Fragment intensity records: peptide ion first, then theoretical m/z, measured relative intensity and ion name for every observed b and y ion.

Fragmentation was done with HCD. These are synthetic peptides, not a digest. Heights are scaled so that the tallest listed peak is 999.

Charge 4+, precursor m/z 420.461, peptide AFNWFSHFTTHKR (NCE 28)
175.119 ... 143 [y1], 219.113 ... 154 [b2],
220.640 ... 36 [y3(2+)], 271.164 ... 17 [y4(2+)],
303.214 ... 67 [y2], 309.503 ... 23 [y7(3+)],
321.688 ... 19 [y5(2+)], 333.156 ... 23 [b3],
338.514 ... 30 [y8(3+)], 387.537 ... 59 [y9(3+)],
395.222 ... 82 [y6(2+)], 440.273 ... 78 [y3],
449.563 ... 86 [y10(3+)], 463.751 ... 280 [y7(2+)],
487.578 ... 88 [y11(3+)], 507.267 ... 481 [y8(2+)],
519.235 ... 26 [b4], 536.600 ... 42 [y12(3+)],
541.320 ... 99 [y4], 580.802 ... 999 [y9(2+)],
642.368 ... 181 [y5], 673.841 ... 374 [y10(2+)],
730.863 ... 129 [y11(2+)], 789.437 ... 174 [y6],
926.495 ... 17 [y7], 1013.528 ... 29 [y8],
1160.596 ... 9 [y9]

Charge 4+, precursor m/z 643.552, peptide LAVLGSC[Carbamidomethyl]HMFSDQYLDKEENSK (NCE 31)
147.113 ... 110 [y1], 185.128 ... 999 [b2],
234.145 ... 129 [y2], 284.197 ... 343 [b3],
348.188 ... 97 [y3], 367.688 ... 114 [y6(2+)],
397.281 ... 22 [b4], 425.201 ... 59 [y7(2+)],
477.230 ... 84 [y4], 481.743 ... 100 [y8(2+)],
563.275 ... 102 [y9(2+)], 606.273 ... 171 [y5],
624.281 ... 59 [y15(3+)], 627.304 ... 124 [y10(2+)],
677.624 ... 78 [y16(3+)], 684.818 ... 30 [y11(2+)],
706.635 ... 93 [y17(3+)], 725.642 ... 634 [y18(3+)],
728.334 ... 87 [y12(2+)], 734.368 ... 180 [y6],
763.337 ... 746 [y19(3+)], 796.360 ... 290 [y20(3+)],
801.868 ... 118 [y13(2+)], 820.039 ... 112 [y21(3+)],
849.395 ... 316 [y7], 867.388 ... 167 [y14(2+)],
935.917 ... 131 [y15(2+)], 962.479 ... 231 [y8],
1015.933 ... 56 [y16(2+)], 1059.449 ... 47 [y17(2+)],
1087.959 ... 237 [y18(2+)], 1125.542 ... 92 [y9],
1144.502 ... 74 [y19(2+)], 1253.601 ... 21 [y10],
1455.660 ... 26 [y12], 1602.728 ... 26 [y13],
1733.769 ... 14 [y14]

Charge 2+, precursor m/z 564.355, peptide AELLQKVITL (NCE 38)
132.102 ... 232 [y1], 201.087 ... 999 [b2],
233.150 ... 501 [y2], 314.171 ... 429 [b3],
346.234 ... 34 [y3], 427.255 ... 119 [b4],
555.314 ... 92 [b5], 573.397 ... 128 [y5],
701.456 ... 98 [y6], 782.477 ... 295 [b7],
814.540 ... 46 [y7], 895.561 ... 64 [b8]

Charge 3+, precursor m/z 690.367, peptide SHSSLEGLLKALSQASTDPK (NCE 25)
147.113 ... 30 [y1], 225.098 ... 419 [b2],
244.166 ... 999 [y2], 312.130 ... 60 [b3],
509.264 ... 19 [y10(2+)], 512.246 ... 27 [b5],
526.790 ... 17 [b10(2+)], 547.272 ... 42 [y5],
562.309 ... 113 [b11(2+)], 573.312 ... 49 [y11(2+)],
618.309 ... 50 [y6], 618.851 ... 101 [b12(2+)],
641.289 ... 61 [b6], 662.367 ... 47 [b13(2+)],
698.310 ... 31 [b7], 714.906 ... 77 [y14(2+)],
726.396 ... 29 [b14(2+)], 746.368 ... 30 [y7],
761.915 ... 31 [b15(2+)], 779.428 ... 51 [y15(2+)],
805.431 ... 33 [b16(2+)], 811.394 ... 74 [b8],
833.400 ... 121 [y8], 835.970 ... 39 [y16(2+)],
879.486 ... 106 [y17(2+)], 913.468 ... 959 [b18(2+)],
923.002 ... 604 [y18(2+)], 924.479 ... 90 [b9],
946.484 ... 51 [y9], 1017.521 ... 82 [y10]

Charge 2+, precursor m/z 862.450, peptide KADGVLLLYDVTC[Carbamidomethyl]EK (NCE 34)
147.113 ... 417 [y1], 200.139 ... 196 [b2],
276.155 ... 184 [y2], 315.166 ... 605 [b3],
436.186 ... 839 [y3], 471.256 ... 648 [b5],
537.234 ... 999 [y4], 584.340 ... 494 [b6],
636.302 ... 612 [y5], 697.424 ... 572 [b7],
751.329 ... 565 [y6], 798.403 ... 47 [y14(2+)],
810.508 ... 404 [b8], 914.392 ... 981 [y7],
973.572 ... 147 [b9], 1027.476 ... 960 [y8],
1088.599 ... 355 [b10], 1140.561 ... 841 [y9],
1253.645 ... 799 [y10], 1352.713 ... 65 [y11],
1409.734 ... 178 [y12], 1524.761 ... 255 [y13],
1595.799 ... 141 [y14]

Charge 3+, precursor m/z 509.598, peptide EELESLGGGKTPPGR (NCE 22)
213.627 ... 39 [y4(2+)], 232.140 ... 2 [y2],
259.092 ... 95 [b2], 264.150 ... 15 [y5(2+)],
329.193 ... 23 [y3], 356.709 ... 9 [y7(2+)],
372.177 ... 13 [b3], 385.219 ... 36 [y8(2+)],
413.730 ... 266 [y9(2+)], 426.246 ... 107 [y4],
470.272 ... 178 [y10(2+)], 500.751 ... 24 [b10(2+)],
501.219 ... 9 [b4], 513.788 ... 999 [y11(2+)],
527.294 ... 35 [y5], 578.309 ... 810 [y12(2+)],
599.801 ... 3 [b12(2+)], 634.852 ... 518 [y13(2+)],
699.373 ... 27 [y14(2+)], 826.453 ... 4 [y9]

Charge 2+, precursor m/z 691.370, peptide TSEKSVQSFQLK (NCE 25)
147.113 ... 180 [y1], 189.087 ... 92 [b2],
260.197 ... 235 [y2], 318.130 ... 82 [b3],
388.255 ... 120 [y3], 424.211 ... 10 [b8(2+)],
446.225 ... 151 [b4], 497.746 ... 15 [b9(2+)],
532.809 ... 426 [y9(2+)], 533.257 ... 139 [b5],
535.324 ... 103 [y4], 561.775 ... 100 [b10(2+)],
597.330 ... 387 [y10(2+)], 618.317 ... 53 [b11(2+)],
622.356 ... 290 [y5], 632.325 ... 146 [b6],
640.846 ... 241 [y11(2+)], 750.414 ... 367 [y6],
760.384 ... 122 [b7], 847.416 ... 49 [b8],
849.483 ... 305 [y7], 936.515 ... 999 [y8],
994.484 ... 107 [b9], 1064.610 ... 165 [y9],
1122.543 ... 174 [b10], 1193.652 ... 83 [y10],
1235.627 ... 124 [b11]

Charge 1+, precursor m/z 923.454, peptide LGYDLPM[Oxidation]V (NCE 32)
171.113 ... 13 [b2], 265.122 ... 131 [y2],
334.176 ... 17 [b3], 362.174 ... 999 [y3],
449.203 ... 134 [b4], 475.258 ... 37 [y4],
562.287 ... 17 [b5], 659.340 ... 8 [b6],
806.375 ... 2 [b7]

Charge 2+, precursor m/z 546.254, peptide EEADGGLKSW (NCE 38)
205.097 ... 723 [y1], 259.092 ... 835 [b2],
292.129 ... 677 [y2], 295.668 ... 11 [y5(2+)],
324.179 ... 16 [y6(2+)], 330.130 ... 40 [b3],
381.693 ... 15 [y7(2+)], 420.224 ... 999 [y3],
533.308 ... 144 [y4], 559.199 ... 16 [b6],
590.330 ... 127 [y5], 647.351 ... 340 [y6],
672.284 ... 7 [b7], 762.378 ... 207 [y7],
833.415 ... 158 [y8], 887.411 ... 17 [b9],
962.458 ... 12 [y9]